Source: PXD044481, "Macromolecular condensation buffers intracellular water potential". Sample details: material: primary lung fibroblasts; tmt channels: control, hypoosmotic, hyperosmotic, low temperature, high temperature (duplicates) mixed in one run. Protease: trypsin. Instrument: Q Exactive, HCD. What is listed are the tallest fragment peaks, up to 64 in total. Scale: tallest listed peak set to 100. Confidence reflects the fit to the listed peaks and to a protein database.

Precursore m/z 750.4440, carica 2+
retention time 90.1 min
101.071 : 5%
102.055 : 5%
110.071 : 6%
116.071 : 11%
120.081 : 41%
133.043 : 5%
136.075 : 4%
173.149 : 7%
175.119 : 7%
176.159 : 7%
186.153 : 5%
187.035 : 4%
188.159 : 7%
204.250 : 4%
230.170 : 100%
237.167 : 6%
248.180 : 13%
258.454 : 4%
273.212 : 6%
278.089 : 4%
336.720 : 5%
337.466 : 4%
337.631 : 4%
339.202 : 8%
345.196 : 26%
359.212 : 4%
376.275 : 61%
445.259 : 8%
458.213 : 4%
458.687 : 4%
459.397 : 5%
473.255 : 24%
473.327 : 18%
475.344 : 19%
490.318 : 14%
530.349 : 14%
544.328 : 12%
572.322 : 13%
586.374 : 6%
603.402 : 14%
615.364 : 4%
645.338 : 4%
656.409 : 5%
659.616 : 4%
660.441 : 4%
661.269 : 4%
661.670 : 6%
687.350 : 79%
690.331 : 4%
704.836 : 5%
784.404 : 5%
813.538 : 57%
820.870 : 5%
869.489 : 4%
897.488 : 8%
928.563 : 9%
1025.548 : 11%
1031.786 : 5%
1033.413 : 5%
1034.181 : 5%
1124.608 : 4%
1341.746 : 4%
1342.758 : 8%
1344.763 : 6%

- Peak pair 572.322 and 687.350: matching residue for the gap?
  Here the gap is 115.028, a match for aspartate (D) with its residue mass of 115.027.

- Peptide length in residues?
  Its length is 9 residues.

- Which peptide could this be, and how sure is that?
  [+229.1629]-DQVDPLQVK[+229.1629]
Posterior probability: 99%

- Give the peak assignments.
  101.071 imm Q
230.170 tag ion
339.202 internal PLQ
345.196 b1+
376.275 y1+
445.259 a2+
473.255 b2+
475.344 y2+
544.328 a3+
572.322 b3+
586.374 y3-NH3+
603.402 y3+
687.350 b4+
784.404 b5+
813.538 y5+
869.489 a6+
897.488 b6+
928.563 y6+
1025.548 b7+
1124.608 b8+

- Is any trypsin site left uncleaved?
  No, none.

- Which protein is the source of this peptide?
  Microtubule-actin cross-linking factor 1, isoforms 6/7 (Macf1, Q69ZZ9), residues 1095 to 1103.